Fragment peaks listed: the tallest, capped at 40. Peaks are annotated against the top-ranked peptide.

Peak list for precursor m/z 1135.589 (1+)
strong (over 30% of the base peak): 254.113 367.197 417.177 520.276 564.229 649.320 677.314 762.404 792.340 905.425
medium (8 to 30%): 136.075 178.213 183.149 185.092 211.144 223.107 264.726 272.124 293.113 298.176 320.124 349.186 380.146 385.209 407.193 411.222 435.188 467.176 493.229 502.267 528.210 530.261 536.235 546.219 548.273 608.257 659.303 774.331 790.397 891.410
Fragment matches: 211.144 [b2 +LP], 298.176 [b3 +S], 385.209 [b4 +S], 548.273 [b5 +Y], 677.314 [b6 +E], 790.397 [b7 +L], 905.425 [b8 +D], 530.261 [b5-H2O], 659.303 [b6-H2O], 183.149 [a2], 520.276 [a5], 649.320 [a6], 762.404 [a7], 254.113 [internal-PSS-H2O], 272.124 [internal-PSS], 380.146 [internal-SYE], 435.188 [internal-PSSY], 467.176 [internal-SSYE], 493.229 [internal-SYEL], 564.229 [internal-PSSYE], 136.075 [Y immonium]
ID: LPSSYELDVL
Probability: 0.99
Could also be: none
Formula: C52H82N10O18; Share of listed intensity explained: 62%; Source protein: Polycomb group RING finger protein 5 (PCGF5, Q86SE9); Taxon: Homo sapiens; Residues the ladder does not order: L1-P2, V9-L10

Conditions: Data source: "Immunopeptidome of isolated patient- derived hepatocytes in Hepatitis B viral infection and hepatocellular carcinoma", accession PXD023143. The sample material stems from Homo sapiens. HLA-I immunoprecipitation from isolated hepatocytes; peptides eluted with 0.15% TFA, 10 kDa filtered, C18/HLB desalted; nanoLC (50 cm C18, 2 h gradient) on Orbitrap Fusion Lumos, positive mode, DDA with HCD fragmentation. Recorded for this sample: extract: HLA-I bound peptides (immunoprecipitation). Take into account that no protease digestion was applied to these peptides. MS/MS on Orbitrap Fusion Lumos, fragmentation by HCD.